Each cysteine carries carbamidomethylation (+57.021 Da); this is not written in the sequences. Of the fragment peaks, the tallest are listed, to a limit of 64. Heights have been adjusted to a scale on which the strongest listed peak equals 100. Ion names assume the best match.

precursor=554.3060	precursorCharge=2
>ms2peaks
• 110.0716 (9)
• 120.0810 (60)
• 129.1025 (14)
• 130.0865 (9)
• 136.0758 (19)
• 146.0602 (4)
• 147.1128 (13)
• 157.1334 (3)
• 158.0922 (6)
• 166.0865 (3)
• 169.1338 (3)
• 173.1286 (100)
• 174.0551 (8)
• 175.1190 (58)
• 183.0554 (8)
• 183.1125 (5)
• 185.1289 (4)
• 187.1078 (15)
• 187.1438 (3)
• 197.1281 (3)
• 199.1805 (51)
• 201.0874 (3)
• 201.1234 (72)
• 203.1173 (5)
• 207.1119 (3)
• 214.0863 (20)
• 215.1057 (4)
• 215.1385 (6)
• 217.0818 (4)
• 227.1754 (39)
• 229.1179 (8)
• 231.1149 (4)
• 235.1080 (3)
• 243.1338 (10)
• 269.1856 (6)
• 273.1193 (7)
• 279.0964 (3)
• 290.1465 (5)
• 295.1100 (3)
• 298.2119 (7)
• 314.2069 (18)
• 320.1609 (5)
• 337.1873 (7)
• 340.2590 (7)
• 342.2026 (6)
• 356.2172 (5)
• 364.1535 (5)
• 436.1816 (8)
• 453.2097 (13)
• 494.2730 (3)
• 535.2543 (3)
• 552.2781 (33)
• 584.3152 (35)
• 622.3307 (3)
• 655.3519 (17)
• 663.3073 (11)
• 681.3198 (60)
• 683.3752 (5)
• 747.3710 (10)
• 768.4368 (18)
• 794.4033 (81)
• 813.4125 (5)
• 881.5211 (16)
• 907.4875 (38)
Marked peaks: y1 = 175.12; y2 = 290.15; y3 = 453.21; y4 = 552.28; y5 = 681.32; y6 = 794.40; y7 = 907.49; b2 = 201.12; b3 = 314.21; y1-17 = 158.09; y2-17 = 273.12; y3-17 = 436.18; y4-17 = 535.25; y5-18 = 663.31; b2-18 = 183.11; a2 = 173.13; internal LI-28 = 199.18; internal IE-28 = 215.14; internal LI = 227.18; internal EV = 229.12; internal IE = 243.13; internal YD = 279.10; internal LII = 340.26; internal IEV = 342.20; internal IIE = 356.22; imm Y = 136.08
Call: SLIIEVYDR
How sure: 99%
Modified residues: none
Theoretical neutral mass: 1106.5972 Da
Error: +0.2 ppm
Share of listed intensity explained: 66%
Bond coverage: 7 of 8
Residues whose order the peaks leave open: S1-L2

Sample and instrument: Organisms in this study: Spodoptera frugiperda and Trichoplusia ni. Recorded for this sample: strain: Sf21; material: cells; extract: tryptic peptides, high pH reversed-phase prefractionated; method: MaxQuant Andromeda peak list, HCD FTMS. Enzymatic digestion was performed using trypsin. The peak lists were processed by MaxQuant, which moves fragments of known charge to their 1+ m/z.